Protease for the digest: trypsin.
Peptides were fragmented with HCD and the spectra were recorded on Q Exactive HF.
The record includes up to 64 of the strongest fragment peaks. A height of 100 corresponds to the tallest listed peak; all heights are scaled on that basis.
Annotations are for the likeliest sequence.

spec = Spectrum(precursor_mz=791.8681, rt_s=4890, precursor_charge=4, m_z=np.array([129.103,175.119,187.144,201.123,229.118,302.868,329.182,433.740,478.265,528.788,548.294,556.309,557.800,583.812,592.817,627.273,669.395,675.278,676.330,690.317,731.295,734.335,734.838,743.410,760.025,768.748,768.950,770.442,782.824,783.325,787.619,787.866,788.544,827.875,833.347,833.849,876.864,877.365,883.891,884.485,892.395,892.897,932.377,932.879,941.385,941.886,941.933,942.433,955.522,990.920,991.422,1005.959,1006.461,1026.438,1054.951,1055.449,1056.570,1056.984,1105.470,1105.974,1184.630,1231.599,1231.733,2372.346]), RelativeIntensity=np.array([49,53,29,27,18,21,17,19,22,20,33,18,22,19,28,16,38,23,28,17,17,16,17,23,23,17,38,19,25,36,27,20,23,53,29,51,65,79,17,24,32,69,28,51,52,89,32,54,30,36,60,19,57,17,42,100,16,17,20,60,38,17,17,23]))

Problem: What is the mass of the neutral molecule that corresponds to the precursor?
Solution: 3163.443 Da = 4 × (m/z − 1.00728).

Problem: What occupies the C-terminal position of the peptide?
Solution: That is arginine (R).

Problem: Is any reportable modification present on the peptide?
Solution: Yes (phosphorylation on S25).

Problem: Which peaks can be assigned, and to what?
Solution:
- 175.12: y1
- 627.27: y5
- 675.28: y12++
- 782.82: y14++
- 833.35: y15++
- 876.86: y16++
- 941.39: y17++
- 990.92: y18++
- 1026.44: y19++
- 1054.95: y20++
- 1105.47: y21++
- 329.18: b3
- 556.31: b6
- 669.40: b7
- 770.44: b8
- 884.49: b9
- 955.52: b10
- 478.27: b10++
- 1056.57: b11
- 528.79: b11++
- 1184.63: b13
- 592.82: b13++
- 690.32: y13-H3PO4++
- 827.88: y16-H3PO4++
- 892.40: y17-H3PO4++
- 932.38: y17-H2O++
- 932.88: y17-NH3++
- 941.93: y18-H3PO4++
- 1005.96: y20-H3PO4++
- 433.74: b9-H2O++
- 548.29: b12-H2O++
- 583.81: b13-H2O++
- 787.62: precursor-NH3++++
- 201.12: internal-VE-CO
- 229.12: internal-VE
- 783.33: y14++ 13C
- 787.87: precursor-NH3++++ 13C
- 833.85: y15++ 13C
- 877.37: y16++ 13C
- 941.89: y17++ 13C
- 942.43: y18-H3PO4++ 13C
- 991.42: y18++ 13C
- 1055.45: y20++ 13C

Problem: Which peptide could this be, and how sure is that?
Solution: KAEGVALTNATGAVESTSQAGDRGS[Phospho]VSSYDR
ID confidence: 90%